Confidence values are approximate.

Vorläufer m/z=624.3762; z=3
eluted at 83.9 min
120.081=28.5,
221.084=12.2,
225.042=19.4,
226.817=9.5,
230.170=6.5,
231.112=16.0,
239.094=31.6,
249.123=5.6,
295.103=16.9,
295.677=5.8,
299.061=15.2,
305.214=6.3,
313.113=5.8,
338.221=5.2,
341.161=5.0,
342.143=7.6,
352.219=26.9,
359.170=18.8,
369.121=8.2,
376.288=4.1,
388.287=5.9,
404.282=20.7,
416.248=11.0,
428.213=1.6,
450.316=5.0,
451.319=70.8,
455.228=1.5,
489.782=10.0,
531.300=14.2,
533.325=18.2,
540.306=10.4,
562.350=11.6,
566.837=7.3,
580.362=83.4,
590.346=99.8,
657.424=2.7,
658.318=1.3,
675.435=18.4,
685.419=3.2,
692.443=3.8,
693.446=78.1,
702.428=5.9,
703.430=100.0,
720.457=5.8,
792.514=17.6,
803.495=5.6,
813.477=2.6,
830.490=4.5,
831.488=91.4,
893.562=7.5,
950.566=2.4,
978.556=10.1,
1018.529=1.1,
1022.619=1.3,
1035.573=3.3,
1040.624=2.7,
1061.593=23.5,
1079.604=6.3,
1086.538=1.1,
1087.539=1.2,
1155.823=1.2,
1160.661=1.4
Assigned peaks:
451.319	y1
580.362	y2
693.446	y3
792.514	y4
893.562	y5
1040.624	y6
404.282	b1
533.325	b2
590.346	b3
703.430	b4
831.488	b5
978.556	b6
1079.604	b7
675.435	y3-H2O
338.221	y3-H2O^2
1022.619	y6-H2O
685.419	b4-H2O
813.477	b5-H2O
1061.593	b7-H2O
1160.661	b8-H2O
376.288	a1
562.350	a3
803.495	a5
950.566	a6
231.112	internal-FT-H2O
249.123	internal-FT
428.213	internal-EGLQ
120.081	imm(F)
305.214	cleaved tag
Peptide call: [TMTpro]-VEGLQFTVLEK[TMTpro] - 99%
Elemental formula: C74[13C]14H145N15[15N]4O24
Precursor mass error: +0.4 ppm
Intensity explained: 72%
Cleavages seen: 10 of 10
Species: Bdellovibrio bacteriovorus
Precursor neutral mass: 1870.107 Da
Residues the ladder does not order: none

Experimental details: Sampled organism(s): Bdellovibrio bacteriovorus HD100. Sample conditions: strain: HD100 and K-12 MG1655; material: cell pellet; genotype: wild type; medium: Ca/HEPES buffer. Enzyme: trypsin. Acquisition was done on Orbitrap Fusion Lumos.